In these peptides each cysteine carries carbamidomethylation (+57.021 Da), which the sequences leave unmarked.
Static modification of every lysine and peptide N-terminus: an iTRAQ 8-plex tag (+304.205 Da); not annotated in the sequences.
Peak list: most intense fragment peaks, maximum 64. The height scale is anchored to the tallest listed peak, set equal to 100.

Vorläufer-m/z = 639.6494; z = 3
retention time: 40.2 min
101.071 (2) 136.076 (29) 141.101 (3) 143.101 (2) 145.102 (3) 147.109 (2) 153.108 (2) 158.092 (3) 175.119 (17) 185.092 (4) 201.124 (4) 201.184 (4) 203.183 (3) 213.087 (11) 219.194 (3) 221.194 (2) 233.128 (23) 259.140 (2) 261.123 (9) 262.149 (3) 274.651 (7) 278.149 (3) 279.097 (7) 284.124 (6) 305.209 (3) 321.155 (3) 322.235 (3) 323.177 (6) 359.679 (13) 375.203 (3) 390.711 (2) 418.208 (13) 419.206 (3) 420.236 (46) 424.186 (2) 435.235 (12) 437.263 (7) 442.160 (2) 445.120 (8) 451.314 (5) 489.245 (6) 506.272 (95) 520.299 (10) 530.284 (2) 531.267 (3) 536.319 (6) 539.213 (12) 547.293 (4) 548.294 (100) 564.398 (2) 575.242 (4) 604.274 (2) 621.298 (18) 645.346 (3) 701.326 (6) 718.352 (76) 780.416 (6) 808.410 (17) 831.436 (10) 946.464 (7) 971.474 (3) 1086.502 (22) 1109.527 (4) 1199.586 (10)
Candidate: DQPYYDIPDAPYR, firm, 99%
PTMs: only the fixed ones
Calculated mass: 1915.9259 Da
Explained intensity: 87%
Backbone bonds with an ion: 11 of 12
Measured neutral mass: 1915.926 Da
Residues whose order the peaks leave open: P11-Y12
Peak annotations:
175.119: y1 +R
435.235: y3 +PY
506.272: y4 +A
621.298: y5 +D
718.352: y6 +P
359.679: y6++
831.436: y7 +I
946.464: y8 +D
1109.527: y9 +Y
420.236: b1 +D
548.294: b2 +Q
645.346: b3 +P
808.410: b4 +Y
971.474: b5 +Y
1086.502: b6 +D
1199.586: b7 +I
158.092: y1-NH3
321.155: y2-NH3
418.208: y3-NH3
489.245: y4-NH3
604.274: y5-NH3
701.326: y6-NH3
530.284: b2-H2O
531.267: b2-NH3
520.299: a2
780.416: a4
185.092: internal PD-CO
213.087: internal PD
233.128: internal PY-CO
261.123: internal PY
279.097: internal YD
284.124: internal PDA
424.186: internal PYY
442.160: internal YYD
539.213: internal PYYD
101.071: imm(Q)
136.076: imm(Y)
305.209: tag ion
419.206: y3-NH3 isotope

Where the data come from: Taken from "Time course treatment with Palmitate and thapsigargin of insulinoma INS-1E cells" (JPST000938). Source organism: Rattus rattus. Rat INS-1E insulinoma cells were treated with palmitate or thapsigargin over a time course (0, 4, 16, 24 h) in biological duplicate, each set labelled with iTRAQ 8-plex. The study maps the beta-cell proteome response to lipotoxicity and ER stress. Conditions of this sample: material: INS-1E insulinoma cells; strain: INS-1E. Digestion protease: trypsin. Spectra from LTQ Orbitrap Velos, fragmentation method HCD.